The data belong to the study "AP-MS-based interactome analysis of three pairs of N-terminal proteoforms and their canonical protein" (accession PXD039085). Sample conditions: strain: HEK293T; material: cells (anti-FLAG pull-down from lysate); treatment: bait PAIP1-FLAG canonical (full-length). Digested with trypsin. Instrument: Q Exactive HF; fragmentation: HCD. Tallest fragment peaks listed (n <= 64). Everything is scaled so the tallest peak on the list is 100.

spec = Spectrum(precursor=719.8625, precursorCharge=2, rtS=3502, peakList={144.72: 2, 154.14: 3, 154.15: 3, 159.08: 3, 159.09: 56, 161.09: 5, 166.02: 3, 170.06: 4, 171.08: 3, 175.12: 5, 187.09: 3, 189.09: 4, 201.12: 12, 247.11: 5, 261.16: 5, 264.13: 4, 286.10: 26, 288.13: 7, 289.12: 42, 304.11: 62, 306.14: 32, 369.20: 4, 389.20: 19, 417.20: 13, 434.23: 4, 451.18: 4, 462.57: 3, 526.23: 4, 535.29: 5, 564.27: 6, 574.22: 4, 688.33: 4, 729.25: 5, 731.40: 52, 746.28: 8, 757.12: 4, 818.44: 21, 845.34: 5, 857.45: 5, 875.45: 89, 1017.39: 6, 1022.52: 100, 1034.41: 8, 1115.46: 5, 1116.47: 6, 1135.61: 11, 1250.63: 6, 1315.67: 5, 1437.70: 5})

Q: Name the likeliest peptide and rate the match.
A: TSDIFGSPVTATSR
Match probability: 99%

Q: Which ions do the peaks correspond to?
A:
y1: 175.12
y4: 434.23
y5: 535.29
y7: 731.40
y8: 818.44
y9: 875.45
y10: 1022.52
y11: 1135.61
y12: 1250.63
b2: 189.09
b3: 304.11
b4: 417.20
b5: 564.27
y9-H2O: 857.45
b2-H2O: 171.08
b3-H2O: 286.10
a2: 161.09
a4: 389.20
VT internal: 201.12
IF internal: 261.16

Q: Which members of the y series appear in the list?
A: y1, y4, y5, y7, y8, y9, y10, y11 and y12.

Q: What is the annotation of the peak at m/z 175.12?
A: That peak, m/z 175.12, is y1: the last residue (R), charge 1+.

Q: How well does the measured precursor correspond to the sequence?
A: Calculation gives m/z 719.8623, hence an error of +0.3 ppm.